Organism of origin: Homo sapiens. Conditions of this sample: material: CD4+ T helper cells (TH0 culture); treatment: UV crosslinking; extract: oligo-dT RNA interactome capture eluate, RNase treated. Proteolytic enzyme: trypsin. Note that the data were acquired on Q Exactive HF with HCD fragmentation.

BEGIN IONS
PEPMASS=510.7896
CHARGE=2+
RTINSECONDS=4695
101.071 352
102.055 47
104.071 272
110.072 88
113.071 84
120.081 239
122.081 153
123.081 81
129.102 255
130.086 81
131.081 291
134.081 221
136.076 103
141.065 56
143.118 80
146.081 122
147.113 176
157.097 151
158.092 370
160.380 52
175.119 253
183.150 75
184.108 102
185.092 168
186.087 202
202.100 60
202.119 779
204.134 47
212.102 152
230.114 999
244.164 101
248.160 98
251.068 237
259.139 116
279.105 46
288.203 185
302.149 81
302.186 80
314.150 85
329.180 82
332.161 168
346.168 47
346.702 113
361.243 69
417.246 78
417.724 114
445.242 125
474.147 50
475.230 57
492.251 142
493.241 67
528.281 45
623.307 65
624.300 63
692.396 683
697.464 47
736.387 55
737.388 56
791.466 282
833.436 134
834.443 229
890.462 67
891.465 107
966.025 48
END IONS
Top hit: (+57.02)-TAVPSFLTK (favoured)
Precursor neutral mass: 1019.565 Da
Peak identities: Imm-F at 120.081 | y1-H2O at 129.102 | y1-NH3 at 130.086 | a1 at 131.081 | y1 at 147.113 | a2 at 202.119 | b2-H2O at 212.102 | b2 at 230.114 | y2 at 248.160 | int PSF-H2O at 314.150 | b3 at 329.180 | int PSF at 332.161 | y6++ at 346.702 | y3 at 361.243 | int PSFL at 445.242 | y6 at 692.396 | y7 at 791.466